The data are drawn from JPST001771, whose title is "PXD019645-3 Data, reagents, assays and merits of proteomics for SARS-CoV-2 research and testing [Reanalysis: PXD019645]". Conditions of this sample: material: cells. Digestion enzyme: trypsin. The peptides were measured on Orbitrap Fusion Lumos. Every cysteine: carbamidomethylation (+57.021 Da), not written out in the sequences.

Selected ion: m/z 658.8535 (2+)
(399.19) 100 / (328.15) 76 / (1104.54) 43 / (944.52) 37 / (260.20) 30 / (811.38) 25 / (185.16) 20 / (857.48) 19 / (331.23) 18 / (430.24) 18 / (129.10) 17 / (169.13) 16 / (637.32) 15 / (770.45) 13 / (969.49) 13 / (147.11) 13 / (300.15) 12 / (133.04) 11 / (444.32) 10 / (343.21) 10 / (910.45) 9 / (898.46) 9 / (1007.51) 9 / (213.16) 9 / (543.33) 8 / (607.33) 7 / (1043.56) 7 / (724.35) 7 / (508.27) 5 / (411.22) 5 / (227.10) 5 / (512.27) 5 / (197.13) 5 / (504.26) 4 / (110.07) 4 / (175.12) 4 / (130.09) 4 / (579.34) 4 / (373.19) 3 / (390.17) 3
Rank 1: VLCSSLNLSPAR
Assignment confidence: 0.99
Not ruled out: none
Modifications: only the fixed ones | Monoisotopic mass: 1315.6918 Da | Bonds covered: 8 of 11 | Precursor neutral mass: 1315.692 Da
Marked peaks: 175.12 y1; 343.21 y3; 430.24 y4; 543.33 y5; 770.45 y7; 857.48 y8; 944.52 y9; 1104.54 y10; 213.16 b2; 373.19 b3; 185.16 a2; 133.04 imm(C(cam))